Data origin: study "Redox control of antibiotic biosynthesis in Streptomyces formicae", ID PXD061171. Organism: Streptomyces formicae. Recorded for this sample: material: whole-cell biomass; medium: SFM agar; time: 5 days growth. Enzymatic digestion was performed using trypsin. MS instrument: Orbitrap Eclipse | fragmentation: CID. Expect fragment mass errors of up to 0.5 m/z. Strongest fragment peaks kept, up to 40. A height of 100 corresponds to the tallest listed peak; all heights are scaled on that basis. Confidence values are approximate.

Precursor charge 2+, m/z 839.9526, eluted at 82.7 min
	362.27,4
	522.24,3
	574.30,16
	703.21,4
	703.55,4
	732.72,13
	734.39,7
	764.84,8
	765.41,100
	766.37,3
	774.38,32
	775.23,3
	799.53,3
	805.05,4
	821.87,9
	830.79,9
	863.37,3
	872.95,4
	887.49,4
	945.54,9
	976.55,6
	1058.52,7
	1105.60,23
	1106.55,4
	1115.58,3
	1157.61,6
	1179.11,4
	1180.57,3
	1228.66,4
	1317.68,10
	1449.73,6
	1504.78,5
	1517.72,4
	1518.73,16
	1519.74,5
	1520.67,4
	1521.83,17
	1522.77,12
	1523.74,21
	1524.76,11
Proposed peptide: (+304.21)-GPDELEIVAFER [0.99]
Modifications: a TMTpro tag on the N-terminus
Molecular formula: C69[13C]7H120N16[15N]2O24
Error: +0.5 ppm
Bonds covered: 9 of 11
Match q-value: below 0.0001
Precursor neutral mass: 1677.891 Da
Order taken from the database: P2-D3, F10-E11
Labelled peaks: 522.24 -> y4, 734.39 -> y6, 863.37 -> y7, 976.55 -> y8, 1105.60 -> y9, 1317.68 -> y11, 362.27 -> b1, 574.30 -> b3, 703.21 -> b4, 945.54 -> b6, 1058.52 -> b7, 1157.61 -> b8, 1228.66 -> b9, 1504.78 -> b11, 830.79 -> p-H2O++, 1106.55 -> y9 13C